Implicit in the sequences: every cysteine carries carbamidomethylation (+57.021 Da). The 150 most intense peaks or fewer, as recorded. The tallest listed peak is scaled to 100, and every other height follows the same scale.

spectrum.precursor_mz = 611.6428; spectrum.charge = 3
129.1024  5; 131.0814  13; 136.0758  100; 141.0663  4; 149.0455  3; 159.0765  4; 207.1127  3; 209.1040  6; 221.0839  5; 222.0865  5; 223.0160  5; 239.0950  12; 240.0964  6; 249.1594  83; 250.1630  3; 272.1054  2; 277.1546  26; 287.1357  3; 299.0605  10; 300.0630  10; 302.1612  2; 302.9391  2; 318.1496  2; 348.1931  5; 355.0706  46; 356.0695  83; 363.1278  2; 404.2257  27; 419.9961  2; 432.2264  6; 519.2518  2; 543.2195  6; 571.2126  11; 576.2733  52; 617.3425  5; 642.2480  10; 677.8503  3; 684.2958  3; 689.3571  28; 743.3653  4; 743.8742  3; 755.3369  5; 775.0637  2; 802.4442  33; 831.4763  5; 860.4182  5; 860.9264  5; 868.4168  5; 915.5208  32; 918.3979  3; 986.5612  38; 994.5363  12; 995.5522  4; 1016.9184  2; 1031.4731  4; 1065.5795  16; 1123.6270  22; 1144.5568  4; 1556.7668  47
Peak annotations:
y4	404.2257
y5	519.2518
y6	576.2733
y7	689.3571
y8	802.4442
y9	915.5208
y10	986.5612
y11	1123.6270
y13++	677.8503
y14++	743.3653
y15	1556.7668
y16++	860.4182
b2	277.1546
b3	348.1931
b8	918.3979
b9	1031.4731
b10	1144.5568
a2	249.1594
internal-AS-CO	131.0814
internal-AS-H2O	141.0663
internal-AS	159.0765
internal-AH	209.1040
Imm-Y	136.0758
a2 13C	250.1630
y16++ 13C	860.9264
Best match: IYAMCAHALLIGDAASR (0.99)
Modifications: only the fixed ones
Calculated mass: 1831.9073 Da
Precursor mass error: -0.4 ppm
Share of listed intensity explained: 64%
Cleavages seen: 12 of 16
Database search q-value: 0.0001
Taxon: Nitrososphaera viennensis
Order not shown by the fragments: C5-A6, A14-R17

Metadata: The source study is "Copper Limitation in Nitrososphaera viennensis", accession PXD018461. The sample under study is from Nitrososphaera viennensis EN76. Digestion of the proteins employed trypsin. Spectra from Q Exactive Plus. These are deconvoluted peaks, so an ion of higher charge, the precursor included, can appear at its 1+ m/z.